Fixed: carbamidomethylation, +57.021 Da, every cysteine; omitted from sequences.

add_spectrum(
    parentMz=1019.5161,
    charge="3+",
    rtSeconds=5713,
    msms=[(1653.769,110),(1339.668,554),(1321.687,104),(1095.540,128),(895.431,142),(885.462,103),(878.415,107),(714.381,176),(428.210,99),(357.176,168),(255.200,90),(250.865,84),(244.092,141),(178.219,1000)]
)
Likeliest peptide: (+42.01)-SGGLAPSK(+114.04)STVYVSNLPFSLTNNDLYR (prob. 0.60)
Neutral mass: 3055.526 Da
Ion assignments: 1339.668 y11, 714.381 internal PSK(+114.04)STV, 357.176 b4, 895.431 y7, 244.092 b3, 1095.540 y9, 428.210 b5

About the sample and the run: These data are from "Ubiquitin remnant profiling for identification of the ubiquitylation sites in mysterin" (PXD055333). Species of origin: Homo sapiens. Sample details: strain: HEK293T; material: cells; genotype: mysterin wild type overexpression; extract: K-ε-GG ubiquitin remnant peptide enrichment. Proteins were digested with trypsin. Spectra from Orbitrap Fusion Lumos, fragmentation method HCD.